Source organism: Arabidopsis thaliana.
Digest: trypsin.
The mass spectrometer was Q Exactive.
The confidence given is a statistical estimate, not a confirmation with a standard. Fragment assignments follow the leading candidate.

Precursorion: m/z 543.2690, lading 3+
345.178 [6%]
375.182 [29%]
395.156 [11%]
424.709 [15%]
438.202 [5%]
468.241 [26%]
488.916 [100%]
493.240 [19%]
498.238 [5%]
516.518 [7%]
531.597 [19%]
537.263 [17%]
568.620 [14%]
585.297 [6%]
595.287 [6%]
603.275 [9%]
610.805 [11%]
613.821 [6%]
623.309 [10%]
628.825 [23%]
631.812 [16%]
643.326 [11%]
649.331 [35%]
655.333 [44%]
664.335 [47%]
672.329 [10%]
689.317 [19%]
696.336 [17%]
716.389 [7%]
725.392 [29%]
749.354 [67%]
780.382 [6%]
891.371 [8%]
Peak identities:
595.287 y5+
749.354 y7+ +PG
375.182 y7++
424.709 y8++ +V
493.240 y9++ +H
585.297 y11++ +AI
628.825 y12++ +S
664.335 y13++ +A
488.916 y14+++ +H
643.326 b6+
780.382 b7+ +H
655.333 y13-H2O++
537.263 precursor-H2O+++
Best candidate: YHASAIHVPGPEVAR + an aluminium ion in place of three protons (+23.958 Da) (site open)
How sure: highly likely, 90%
Neutral mass: 1626.785 Da